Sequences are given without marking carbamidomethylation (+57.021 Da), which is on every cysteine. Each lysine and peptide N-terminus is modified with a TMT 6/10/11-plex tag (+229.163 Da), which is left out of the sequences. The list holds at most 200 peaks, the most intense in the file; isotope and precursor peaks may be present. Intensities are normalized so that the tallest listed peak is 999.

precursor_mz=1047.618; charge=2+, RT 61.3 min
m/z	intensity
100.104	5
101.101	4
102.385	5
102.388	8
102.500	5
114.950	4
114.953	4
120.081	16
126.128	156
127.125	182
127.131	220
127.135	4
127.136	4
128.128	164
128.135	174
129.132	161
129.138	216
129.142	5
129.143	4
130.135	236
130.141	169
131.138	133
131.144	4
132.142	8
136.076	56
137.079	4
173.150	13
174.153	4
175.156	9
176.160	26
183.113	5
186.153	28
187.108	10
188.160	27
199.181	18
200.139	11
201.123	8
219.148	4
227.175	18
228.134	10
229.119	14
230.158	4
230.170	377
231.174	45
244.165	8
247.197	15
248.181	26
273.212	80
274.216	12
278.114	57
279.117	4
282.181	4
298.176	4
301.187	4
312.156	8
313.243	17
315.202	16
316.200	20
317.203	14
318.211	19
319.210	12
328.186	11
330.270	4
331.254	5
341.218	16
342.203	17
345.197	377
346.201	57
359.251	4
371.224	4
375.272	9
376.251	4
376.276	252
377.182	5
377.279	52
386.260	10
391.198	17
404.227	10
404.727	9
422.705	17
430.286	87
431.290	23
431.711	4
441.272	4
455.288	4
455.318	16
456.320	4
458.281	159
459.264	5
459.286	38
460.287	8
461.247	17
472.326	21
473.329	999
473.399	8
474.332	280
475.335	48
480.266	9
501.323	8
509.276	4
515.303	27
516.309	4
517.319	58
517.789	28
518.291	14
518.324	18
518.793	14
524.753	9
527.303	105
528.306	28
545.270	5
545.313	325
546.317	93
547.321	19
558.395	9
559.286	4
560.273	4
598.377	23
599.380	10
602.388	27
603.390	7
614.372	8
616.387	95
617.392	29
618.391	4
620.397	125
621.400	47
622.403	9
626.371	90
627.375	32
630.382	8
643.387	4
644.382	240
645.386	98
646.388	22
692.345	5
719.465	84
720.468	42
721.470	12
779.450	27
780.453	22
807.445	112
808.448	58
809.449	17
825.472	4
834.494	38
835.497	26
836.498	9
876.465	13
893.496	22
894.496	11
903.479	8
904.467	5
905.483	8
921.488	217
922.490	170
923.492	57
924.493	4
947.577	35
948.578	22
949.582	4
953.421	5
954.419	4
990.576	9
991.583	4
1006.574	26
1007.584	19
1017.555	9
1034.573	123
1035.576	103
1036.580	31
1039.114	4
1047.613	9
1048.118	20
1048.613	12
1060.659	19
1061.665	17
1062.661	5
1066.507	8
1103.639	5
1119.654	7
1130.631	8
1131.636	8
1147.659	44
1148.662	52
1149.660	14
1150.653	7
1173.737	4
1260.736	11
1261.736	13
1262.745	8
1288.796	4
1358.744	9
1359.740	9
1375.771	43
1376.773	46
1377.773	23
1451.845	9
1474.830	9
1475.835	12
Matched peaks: y1 = 376.276 | y2 = 473.329 | y3 = 620.397 | y4 = 719.465 | y5 = 834.494 | y6 = 947.577 | y7 = 1060.659 | y8 = 1173.737 | b1 = 345.197 | b2 = 458.281 | b3 = 545.313 | b4 = 644.382 | b5 = 807.445 | b6 = 921.488 | b7 = 1034.573 | b8 = 1147.659 | b9 = 1260.736 | b10 = 1375.771 | b11 = 1474.830 | y1-17 = 359.251 | y2-18 = 455.318 | y3-18 = 602.388 | b3-18 = 527.303 | b4-18 = 626.371 | b6-18 = 903.479 | b6-17 = 904.467 | b7-17 = 1017.555 | b8-17 = 1130.631 | b10-17 = 1358.744 | a2 = 430.286 | a3 = 517.319 | a4 = 616.387 | a5 = 779.450 | a6 = 893.496 | a7 = 1006.574 | a8 = 1119.654 | precursor(2+) = 1047.613 | LS-18 internal = 183.113 | SV internal = 187.108 | LL-28 internal = 199.181 | NL-28 internal = 200.139 | LS internal = 201.123 | LL internal = 227.175 | NL internal = 228.134 | LD internal = 229.119 | YN internal = 278.114 | LDV internal = 328.186 | NLL internal = 341.218 | LLD internal = 342.203 | VYN internal = 377.182 | YNL internal = 391.198 | LLDV internal = 441.272 | LLLD internal = 455.288 | imm F = 120.081 | imm Y = 136.076 | tag ion = 230.170 | tag reporter = 126.128 | tag reporter = 127.125 | tag reporter = 127.131 | tag reporter = 127.135 | tag reporter = 127.136 | tag reporter = 128.128 | tag reporter = 128.135 | tag reporter = 129.132 | tag reporter = 129.138 | tag reporter = 129.142 | tag reporter = 129.143 | tag reporter = 130.135 | tag reporter = 130.141 | tag reporter = 131.138 | tag reporter = 131.144 | tag reporter M+1 = 132.142 | imm Y M+1 = 137.079 | tag ion M+1 = 231.174 | YN internal M+1 = 279.117 | b1 M+1 = 346.201 | y1 M+1 = 377.279 | a2 M+1 = 431.290 | y2-18 M+1 = 456.320 | b2 M+1 = 459.286 | b2 M+2 = 460.287 | y2 M+1 = 474.332 | y2 M+2 = 475.335 | a3 M+1 = 518.324 | b3-18 M+1 = 528.306 | b3 M+1 = 546.317 | b3 M+2 = 547.321 | y3-18 M+1 = 603.390 | a4 M+1 = 617.392 | a4 M+2 = 618.391 | y3 M+1 = 621.400 | y3 M+2 = 622.403 | b4-18 M+1 = 627.375 | b4 M+1 = 645.386 | b4 M+2 = 646.388 | y4 M+1 = 720.468 | y4 M+2 = 721.470 | a5 M+1 = 780.453 | b5 M+1 = 808.448 | b5 M+2 = 809.449 | y5 M+1 = 835.497 | y5 M+2 = 836.498 | a6 M+1 = 894.496 | b6 M+1 = 922.490 | b6 M+2 = 923.492 | b6 M+3 = 924.493 | y6 M+1 = 948.578 | y6 M+2 = 949.582 | a7 M+1 = 1007.584 | b7 M+1 = 1035.576 | b7 M+2 = 1036.580 | precursor(2+) M+1 = 1048.118 | precursor(2+) M+2 = 1048.613 | y7 M+1 = 1061.665 | y7 M+2 = 1062.661 | b8-17 M+1 = 1131.636 | b8 M+1 = 1148.662 | b8 M+2 = 1149.660 | b8 M+3 = 1150.653 | b9 M+1 = 1261.736 | b9 M+2 = 1262.745 | b10-17 M+1 = 1359.740 | b10 M+1 = 1376.773 | b10 M+2 = 1377.773 | b11 M+1 = 1475.835
Sequence: DLSVYNLLLDVFPK, 99%
Share of listed intensity explained: 91%
Cleavages seen: 13 of 13
Protein's organism: Mus musculus
Neutral mass: 2093.221 Da
Order not fixed by the main ion series: none

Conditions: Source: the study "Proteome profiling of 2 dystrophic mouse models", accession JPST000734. Sample species: Mus musculus. Sample conditions: strain: C57BL/6 background; material: tibialis anterior muscle; health: mixed: healthy and Duchenne muscular dystrophy models; time: 80 weeks of age; multiplexed genotypes: wild type, mdx, mdx52 (3 mice each); fraction: IEF fraction 24. The digest was prepared with trypsin. Spectra were recorded on Q Exactive using HCD fragmentation.